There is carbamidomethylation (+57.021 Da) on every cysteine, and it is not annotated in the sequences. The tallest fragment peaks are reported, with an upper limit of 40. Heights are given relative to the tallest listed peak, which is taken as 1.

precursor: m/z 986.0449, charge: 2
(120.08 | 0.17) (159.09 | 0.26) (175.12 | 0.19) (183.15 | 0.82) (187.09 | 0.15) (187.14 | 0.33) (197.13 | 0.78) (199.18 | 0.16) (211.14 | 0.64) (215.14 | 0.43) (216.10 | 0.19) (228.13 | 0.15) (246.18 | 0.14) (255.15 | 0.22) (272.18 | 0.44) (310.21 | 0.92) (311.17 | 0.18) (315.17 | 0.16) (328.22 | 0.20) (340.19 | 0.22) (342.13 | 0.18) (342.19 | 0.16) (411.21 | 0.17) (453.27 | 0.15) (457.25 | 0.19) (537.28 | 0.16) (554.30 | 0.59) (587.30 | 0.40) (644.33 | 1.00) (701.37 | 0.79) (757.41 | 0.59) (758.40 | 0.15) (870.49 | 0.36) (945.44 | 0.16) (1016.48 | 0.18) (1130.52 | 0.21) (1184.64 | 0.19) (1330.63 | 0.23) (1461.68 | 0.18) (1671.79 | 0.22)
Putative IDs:
  ITLINTMTNVILGPDEVK (highly likely)
Mods: none | Elemental formula: C87H151N21O28S | Monoisotopic mass: 1970.0758 Da | Precursor error: -0.3 ppm | Share of listed intensity explained: 45% | Bonds covered: 8 of 17 | Termini: one end was not made by the enzyme
Ions assigned:
187.14  a2
197.13  b2-H2O
215.14  b2
216.10  internal NT
228.13  internal IN
246.18  y2
310.21  b3-H2O
315.17  internal TNV
328.22  b3
587.30  y5
644.33  y6
757.41  y7
870.49  y8
1184.64  y11

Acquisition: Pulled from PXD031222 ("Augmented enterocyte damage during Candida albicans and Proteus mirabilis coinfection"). Species in the dataset: Candida albicans and Proteus mirabilis HI4320. Experimental condition: strain: HI4320; medium: KBM cell culture medium; treatment: none (unconditioned medium); time: 5 h. Digestion enzyme: trypsin. MS instrument: Q Exactive HF.